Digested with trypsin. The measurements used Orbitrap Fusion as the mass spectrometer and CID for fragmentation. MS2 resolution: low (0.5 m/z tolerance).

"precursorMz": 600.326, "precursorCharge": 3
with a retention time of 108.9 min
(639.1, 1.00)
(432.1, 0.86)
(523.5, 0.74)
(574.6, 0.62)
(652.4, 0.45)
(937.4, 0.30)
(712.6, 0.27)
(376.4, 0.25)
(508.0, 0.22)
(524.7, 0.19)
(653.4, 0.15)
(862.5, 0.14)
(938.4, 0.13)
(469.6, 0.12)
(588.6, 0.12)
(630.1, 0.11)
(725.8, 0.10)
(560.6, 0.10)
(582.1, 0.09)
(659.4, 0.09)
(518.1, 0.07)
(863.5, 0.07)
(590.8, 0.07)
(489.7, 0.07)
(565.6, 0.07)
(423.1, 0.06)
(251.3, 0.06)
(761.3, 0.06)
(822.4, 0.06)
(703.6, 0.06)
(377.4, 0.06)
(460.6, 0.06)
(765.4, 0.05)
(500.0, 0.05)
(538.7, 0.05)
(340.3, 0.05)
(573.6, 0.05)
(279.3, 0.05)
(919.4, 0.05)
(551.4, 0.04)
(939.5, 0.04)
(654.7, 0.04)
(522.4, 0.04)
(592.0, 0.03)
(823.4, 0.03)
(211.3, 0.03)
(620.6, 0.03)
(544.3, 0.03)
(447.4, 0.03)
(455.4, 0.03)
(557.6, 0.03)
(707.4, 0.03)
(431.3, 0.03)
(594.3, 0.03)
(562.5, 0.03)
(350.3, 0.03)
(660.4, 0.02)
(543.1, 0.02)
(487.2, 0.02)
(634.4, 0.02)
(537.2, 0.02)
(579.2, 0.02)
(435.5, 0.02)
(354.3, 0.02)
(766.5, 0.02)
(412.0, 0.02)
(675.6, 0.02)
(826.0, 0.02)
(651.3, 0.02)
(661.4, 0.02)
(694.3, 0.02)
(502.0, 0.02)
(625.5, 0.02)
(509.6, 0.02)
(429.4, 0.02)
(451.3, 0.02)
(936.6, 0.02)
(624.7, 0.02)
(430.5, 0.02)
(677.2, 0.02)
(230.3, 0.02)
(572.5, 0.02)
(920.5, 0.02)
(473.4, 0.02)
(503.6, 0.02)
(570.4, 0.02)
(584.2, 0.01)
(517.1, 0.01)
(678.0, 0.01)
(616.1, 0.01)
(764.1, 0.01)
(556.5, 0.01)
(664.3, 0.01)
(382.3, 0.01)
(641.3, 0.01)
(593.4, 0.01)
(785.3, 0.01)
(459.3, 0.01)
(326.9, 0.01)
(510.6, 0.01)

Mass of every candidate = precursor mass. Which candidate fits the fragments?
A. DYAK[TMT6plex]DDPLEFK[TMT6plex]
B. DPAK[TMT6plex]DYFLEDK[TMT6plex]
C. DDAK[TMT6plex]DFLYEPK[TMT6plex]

A = DYAK[TMT6plex]DDPLEFK[TMT6plex].

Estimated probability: 99%
What each peak is:
b2	279.3
y1	376.4
y1 M+1	377.4
y5 2+	432.1
b6 2+	469.6
y9 3+	508.0
y2	523.5
b8 2+	574.6
b9-H2O 2+	630.1
y3-H2O	634.4
b9 2+	639.1
y3	652.4
y3 M+1	653.4
b4	707.4
b10 2+	712.6
y8 2+	725.8
y4	765.4
y4 M+1	766.5
b5	822.4
b5 M+1	823.4
y5	862.5
y5 M+1	863.5
b6	937.4
b6 M+1	938.4